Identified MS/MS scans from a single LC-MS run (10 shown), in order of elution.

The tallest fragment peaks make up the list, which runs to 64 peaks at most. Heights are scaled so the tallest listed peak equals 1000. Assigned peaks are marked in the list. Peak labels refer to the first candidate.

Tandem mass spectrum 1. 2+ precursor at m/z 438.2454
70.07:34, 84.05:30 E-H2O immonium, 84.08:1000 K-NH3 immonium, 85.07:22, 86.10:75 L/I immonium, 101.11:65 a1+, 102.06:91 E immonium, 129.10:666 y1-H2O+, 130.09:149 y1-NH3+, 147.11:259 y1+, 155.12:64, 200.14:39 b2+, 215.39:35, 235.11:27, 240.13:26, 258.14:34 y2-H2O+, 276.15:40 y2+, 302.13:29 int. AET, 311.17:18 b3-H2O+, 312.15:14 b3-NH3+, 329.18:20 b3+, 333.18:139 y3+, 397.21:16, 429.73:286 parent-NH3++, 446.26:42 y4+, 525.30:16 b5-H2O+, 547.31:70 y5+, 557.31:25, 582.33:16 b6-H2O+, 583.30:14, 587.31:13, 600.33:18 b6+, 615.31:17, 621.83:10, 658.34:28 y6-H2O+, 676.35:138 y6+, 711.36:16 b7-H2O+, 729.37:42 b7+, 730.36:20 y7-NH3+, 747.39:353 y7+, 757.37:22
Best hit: KAETIGEK
Assignment confidence: firm, 99%
Other candidates: nothing close
Error: +0.3 ppm; Intensity explained: 92%; From protein: High mobility group protein HMGI-C (Hmga2, P52927)

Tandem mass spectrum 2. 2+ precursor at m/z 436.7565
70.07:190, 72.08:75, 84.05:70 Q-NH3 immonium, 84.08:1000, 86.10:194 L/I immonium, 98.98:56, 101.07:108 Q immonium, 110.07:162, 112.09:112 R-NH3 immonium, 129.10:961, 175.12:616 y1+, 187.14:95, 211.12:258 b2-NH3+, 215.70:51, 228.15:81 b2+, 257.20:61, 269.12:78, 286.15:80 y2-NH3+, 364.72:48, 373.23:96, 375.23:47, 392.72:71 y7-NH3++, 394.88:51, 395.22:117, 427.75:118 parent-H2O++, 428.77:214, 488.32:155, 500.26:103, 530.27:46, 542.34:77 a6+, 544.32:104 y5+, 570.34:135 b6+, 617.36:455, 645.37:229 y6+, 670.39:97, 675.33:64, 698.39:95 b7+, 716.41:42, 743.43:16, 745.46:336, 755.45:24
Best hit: ARTAGIQR
Assignment confidence: good, 95%
Other candidates: nothing close
Error: -0.4 ppm; Intensity explained: 34%; From protein: KH domain-containing, RNA-binding, signal transduction-associated protein 1 (Khdrbs1, Q60749)

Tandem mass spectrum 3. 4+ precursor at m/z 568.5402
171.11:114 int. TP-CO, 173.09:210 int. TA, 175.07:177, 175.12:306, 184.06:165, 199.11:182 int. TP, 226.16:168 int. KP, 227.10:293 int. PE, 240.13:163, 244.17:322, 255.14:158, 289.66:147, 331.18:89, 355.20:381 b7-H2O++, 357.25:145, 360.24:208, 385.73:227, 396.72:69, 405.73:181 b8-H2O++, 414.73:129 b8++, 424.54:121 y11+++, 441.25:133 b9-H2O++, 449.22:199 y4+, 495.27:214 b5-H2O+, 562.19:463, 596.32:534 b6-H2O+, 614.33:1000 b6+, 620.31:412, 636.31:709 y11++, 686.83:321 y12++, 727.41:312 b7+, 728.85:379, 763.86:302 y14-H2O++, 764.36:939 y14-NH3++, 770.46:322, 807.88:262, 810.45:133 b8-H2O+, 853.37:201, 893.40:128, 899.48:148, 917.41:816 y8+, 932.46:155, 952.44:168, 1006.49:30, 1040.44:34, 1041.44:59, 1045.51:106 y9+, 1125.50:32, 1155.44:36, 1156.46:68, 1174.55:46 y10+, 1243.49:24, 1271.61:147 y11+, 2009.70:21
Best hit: RAPSTTITATPEKPQQDNGMK
Assignment confidence: good, 90%
Other candidates: nothing close
Error: -0.4 ppm; Intensity explained: 60%; From protein: Protein cordon-bleu (Cobl, Q5NBX1)

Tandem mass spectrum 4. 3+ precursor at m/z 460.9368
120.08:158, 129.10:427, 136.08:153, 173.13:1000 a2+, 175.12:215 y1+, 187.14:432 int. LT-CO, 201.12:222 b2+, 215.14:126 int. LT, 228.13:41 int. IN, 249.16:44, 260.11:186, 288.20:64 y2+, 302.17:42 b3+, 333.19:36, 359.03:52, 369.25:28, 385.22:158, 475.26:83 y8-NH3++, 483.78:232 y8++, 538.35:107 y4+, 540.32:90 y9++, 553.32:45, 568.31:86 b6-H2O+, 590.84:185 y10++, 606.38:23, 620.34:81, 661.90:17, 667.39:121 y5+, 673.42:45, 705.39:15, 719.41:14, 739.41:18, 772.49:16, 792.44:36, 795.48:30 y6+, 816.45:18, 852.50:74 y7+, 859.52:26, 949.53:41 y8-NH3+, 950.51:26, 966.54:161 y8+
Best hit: SLTINGKEHLLR
Assignment confidence: firm, 99%
Other candidates: nothing close
Error: +0.1 ppm; Intensity explained: 67%; From protein: Isoform B of DnaJ homolog subfamily B member 6 (Dnajb6, O54946-2)

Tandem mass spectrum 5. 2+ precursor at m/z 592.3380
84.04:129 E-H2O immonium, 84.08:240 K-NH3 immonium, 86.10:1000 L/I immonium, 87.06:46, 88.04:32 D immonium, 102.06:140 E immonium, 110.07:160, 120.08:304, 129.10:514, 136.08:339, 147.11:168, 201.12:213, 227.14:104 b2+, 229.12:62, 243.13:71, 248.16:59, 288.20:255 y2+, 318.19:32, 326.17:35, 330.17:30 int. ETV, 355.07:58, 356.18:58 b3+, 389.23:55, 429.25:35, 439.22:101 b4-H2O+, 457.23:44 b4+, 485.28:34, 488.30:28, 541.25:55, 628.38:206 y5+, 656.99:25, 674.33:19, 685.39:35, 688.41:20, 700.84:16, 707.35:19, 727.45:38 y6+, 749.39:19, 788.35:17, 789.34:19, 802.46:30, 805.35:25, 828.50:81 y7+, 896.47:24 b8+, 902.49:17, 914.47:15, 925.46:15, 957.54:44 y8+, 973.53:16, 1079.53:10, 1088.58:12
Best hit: [+42.0106]-ALETVPKDLR
Assignment confidence: firm, 99%
Other candidates: nothing close
Error: +0.5 ppm; Intensity explained: 49%

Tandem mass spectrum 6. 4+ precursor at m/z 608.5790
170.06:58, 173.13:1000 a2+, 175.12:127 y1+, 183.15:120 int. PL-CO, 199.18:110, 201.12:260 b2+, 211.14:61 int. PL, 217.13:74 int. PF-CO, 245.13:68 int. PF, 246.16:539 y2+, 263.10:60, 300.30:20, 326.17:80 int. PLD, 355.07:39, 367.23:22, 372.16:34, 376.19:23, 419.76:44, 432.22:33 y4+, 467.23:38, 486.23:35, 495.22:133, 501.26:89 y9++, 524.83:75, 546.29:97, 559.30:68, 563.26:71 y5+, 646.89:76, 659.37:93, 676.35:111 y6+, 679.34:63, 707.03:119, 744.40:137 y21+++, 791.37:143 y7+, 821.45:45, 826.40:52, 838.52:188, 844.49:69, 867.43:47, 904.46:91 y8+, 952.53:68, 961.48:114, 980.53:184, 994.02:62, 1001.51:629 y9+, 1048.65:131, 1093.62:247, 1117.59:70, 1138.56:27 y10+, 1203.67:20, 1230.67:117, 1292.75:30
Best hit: SIIGSPGRPFPALHPLDIMADAR
Assignment confidence: good, 90%
Other candidates: nothing close
Error: +1.1 ppm; Intensity explained: 58%; From protein: Nuclear receptor corepressor 2 (Ncor2, Q9WU42)

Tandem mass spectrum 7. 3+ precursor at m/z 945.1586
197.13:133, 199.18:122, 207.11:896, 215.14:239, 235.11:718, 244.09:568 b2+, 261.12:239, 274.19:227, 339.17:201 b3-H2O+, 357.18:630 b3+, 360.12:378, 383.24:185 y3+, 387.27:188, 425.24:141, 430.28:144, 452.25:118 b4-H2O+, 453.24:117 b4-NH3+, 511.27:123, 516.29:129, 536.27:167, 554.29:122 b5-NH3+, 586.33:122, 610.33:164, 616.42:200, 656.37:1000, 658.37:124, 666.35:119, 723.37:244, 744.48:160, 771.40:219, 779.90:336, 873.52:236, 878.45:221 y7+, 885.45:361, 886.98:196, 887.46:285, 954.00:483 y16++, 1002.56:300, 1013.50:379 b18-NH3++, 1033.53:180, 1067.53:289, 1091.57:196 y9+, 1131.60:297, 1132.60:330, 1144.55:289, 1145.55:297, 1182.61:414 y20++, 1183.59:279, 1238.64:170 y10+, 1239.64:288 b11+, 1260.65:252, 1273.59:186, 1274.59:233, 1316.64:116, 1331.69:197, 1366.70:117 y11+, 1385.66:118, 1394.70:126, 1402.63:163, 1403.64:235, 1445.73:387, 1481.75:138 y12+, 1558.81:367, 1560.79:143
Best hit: QDIITLQDPTNLDKFNVSNFFHVK
Assignment confidence: good, 90%
Other candidates: nothing close
Error: +3.3 ppm; Intensity explained: 26%; From protein: RING-type E3 ubiquitin-protein ligase PPIL2 (Ppil2, Q9D787)

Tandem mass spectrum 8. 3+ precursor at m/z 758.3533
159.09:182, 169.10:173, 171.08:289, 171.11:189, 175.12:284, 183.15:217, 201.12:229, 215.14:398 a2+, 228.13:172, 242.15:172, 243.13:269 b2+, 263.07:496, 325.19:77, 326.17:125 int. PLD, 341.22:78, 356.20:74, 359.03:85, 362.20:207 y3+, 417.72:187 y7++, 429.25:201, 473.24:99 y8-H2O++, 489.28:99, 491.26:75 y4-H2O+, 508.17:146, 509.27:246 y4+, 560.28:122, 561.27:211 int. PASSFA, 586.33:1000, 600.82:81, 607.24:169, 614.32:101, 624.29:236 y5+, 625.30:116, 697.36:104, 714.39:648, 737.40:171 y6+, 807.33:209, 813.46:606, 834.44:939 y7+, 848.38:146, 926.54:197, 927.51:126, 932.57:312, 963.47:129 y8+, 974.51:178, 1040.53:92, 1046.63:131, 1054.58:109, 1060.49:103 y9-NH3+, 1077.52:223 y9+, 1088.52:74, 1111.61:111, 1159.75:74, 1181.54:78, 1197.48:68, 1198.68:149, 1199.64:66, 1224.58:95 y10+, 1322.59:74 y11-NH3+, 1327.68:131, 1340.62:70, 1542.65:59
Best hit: LEPASSFAMDFNEPLDFSQK
Assignment confidence: good, 90%
Other candidates: nothing close
Error: +1.0 ppm; Intensity explained: 31%; From protein: Ras-responsive element-binding protein 1 (Rreb1, Q3UH06)

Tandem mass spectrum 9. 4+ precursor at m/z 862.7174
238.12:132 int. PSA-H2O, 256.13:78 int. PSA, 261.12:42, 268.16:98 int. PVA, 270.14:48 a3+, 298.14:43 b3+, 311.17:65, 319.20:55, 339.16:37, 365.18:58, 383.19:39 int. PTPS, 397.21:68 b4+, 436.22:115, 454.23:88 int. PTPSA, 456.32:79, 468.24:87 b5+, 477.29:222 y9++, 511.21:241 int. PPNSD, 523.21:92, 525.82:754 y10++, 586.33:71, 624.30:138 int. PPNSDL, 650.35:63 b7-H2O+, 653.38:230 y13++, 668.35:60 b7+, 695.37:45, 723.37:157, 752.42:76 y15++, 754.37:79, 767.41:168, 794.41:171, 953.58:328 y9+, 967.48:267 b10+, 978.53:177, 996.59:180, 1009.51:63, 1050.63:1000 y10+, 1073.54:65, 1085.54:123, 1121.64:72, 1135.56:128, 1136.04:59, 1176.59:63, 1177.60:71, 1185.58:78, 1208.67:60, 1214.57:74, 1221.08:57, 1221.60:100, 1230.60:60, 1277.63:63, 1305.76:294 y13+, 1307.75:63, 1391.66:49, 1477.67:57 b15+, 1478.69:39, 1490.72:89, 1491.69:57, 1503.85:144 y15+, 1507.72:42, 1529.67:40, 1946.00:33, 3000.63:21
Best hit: AEPVASLNANPPNSDLVALAPTPSAPPPTLALVSR
Assignment confidence: good, 90%
Other candidates: nothing close
Error: -0.1 ppm; Intensity explained: 59%; From protein: Polyhomeotic-like protein 1 (Phc1, Q64028)

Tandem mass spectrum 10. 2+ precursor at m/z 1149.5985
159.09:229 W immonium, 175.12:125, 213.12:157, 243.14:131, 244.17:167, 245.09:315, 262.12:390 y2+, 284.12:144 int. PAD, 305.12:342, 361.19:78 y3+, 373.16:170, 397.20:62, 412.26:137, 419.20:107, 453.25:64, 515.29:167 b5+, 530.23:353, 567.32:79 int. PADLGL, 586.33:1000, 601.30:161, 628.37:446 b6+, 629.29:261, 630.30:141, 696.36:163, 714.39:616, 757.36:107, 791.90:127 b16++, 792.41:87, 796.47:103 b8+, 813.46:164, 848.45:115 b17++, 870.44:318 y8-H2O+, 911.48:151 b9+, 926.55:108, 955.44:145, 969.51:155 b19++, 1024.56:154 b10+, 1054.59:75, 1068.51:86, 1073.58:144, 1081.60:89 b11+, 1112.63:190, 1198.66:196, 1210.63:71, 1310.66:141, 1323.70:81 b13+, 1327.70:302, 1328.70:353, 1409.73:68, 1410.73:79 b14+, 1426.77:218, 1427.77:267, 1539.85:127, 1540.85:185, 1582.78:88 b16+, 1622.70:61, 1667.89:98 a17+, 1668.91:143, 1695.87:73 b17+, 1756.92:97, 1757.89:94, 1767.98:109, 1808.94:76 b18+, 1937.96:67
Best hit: LSGKELPADLGLESGDLIEVWG
Assignment confidence: firm, 98%
Other candidates: nothing close
Error: +1.5 ppm; Intensity explained: 29%; From protein: NFATC2-interacting protein (Nfatc2ip, O09130)

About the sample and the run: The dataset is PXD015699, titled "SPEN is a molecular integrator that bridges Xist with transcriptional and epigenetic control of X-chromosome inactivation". Material from Mus musculus was analysed. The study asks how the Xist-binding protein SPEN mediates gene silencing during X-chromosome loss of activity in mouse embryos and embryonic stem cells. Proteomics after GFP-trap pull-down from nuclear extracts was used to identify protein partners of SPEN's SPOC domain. The sample: material: nuclear extract; extract: GFP-trap immunoprecipitate. Digestion: trypsin. Instrument: Q Exactive HF-X, HCD.